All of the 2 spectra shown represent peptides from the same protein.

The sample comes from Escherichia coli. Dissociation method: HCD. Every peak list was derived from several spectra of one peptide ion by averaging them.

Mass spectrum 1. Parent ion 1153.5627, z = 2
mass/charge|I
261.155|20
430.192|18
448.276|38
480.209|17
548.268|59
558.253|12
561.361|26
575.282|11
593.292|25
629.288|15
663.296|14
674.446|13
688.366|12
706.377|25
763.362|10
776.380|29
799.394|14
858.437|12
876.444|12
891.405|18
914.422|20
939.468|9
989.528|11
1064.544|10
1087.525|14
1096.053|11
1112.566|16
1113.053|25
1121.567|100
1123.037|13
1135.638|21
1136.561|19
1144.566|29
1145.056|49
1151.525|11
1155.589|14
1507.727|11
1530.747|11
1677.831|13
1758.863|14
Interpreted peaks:
m/z 261.16: y2
m/z 548.27: y5
m/z 663.30: y6
m/z 776.38: y7
m/z 891.41: y8
m/z 1151.53: y10
m/z 1507.73: y13
m/z 1677.83: y15
m/z 1096.05: y20^2
m/z 430.19: b4
m/z 558.25: b5
m/z 629.29: b6
m/z 799.39: b8
m/z 914.42: b9
m/z 1155.59: b11
m/z 1530.75: b14
m/z 1758.86: b16
m/z 1087.53: y20-NH3^2
m/z 1121.57: precursor-CH4SO^2
m/z 1144.57: precursor-H2O^2
m/z 1145.06: precursor-NH3^2
Likeliest peptide: DAKDQAGIDKIM[Oxidation]IDLDGTENK (very strong, 99%)

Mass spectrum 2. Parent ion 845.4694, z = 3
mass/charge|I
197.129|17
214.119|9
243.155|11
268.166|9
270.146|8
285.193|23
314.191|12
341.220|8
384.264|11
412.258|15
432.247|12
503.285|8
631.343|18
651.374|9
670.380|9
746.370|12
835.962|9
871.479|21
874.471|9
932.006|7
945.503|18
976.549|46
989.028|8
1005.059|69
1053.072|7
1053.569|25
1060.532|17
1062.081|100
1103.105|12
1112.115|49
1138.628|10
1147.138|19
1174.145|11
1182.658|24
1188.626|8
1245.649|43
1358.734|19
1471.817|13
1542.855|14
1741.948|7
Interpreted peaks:
m/z 432.25: y4
m/z 503.29: y5
m/z 631.34: y6
m/z 746.37: y7
m/z 874.47: y8
m/z 945.50: y9
m/z 1060.53: y10
m/z 1188.63: y11
m/z 1245.65: y12
m/z 1358.73: y13
m/z 1471.82: y14
m/z 1542.86: y15
m/z 835.96: y16^2
m/z 1741.95: y17
m/z 871.48: y17^2
m/z 976.55: y19^2
m/z 1005.06: y20^2
m/z 1062.08: y21^2
m/z 1147.14: y23^2
m/z 1182.66: y24^2
m/z 412.26: b5
m/z 1053.07: y21-H2O^2
m/z 1053.57: y21-NH3^2
m/z 1103.11: y22-NH3^2
m/z 1138.63: y23-NH3^2
m/z 1174.15: y24-NH3^2
m/z 384.26: a5
m/z 214.12: internal VN
m/z 268.17: internal GPI
m/z 341.22: internal VAAV
Likeliest peptide: AVAAVNGPIAQALIGKDAKDQAGIDK (very strong, 99%)

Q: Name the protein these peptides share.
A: Enolase (eno, P0A6P9).

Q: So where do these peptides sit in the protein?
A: AVAAVNGPIAQALIGKDAKDQAGIDK (67-92), DAKDQAGIDKIMIDLDGTENK (83-103).

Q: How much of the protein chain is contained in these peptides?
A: 37 of 432 amino acid residues (9%).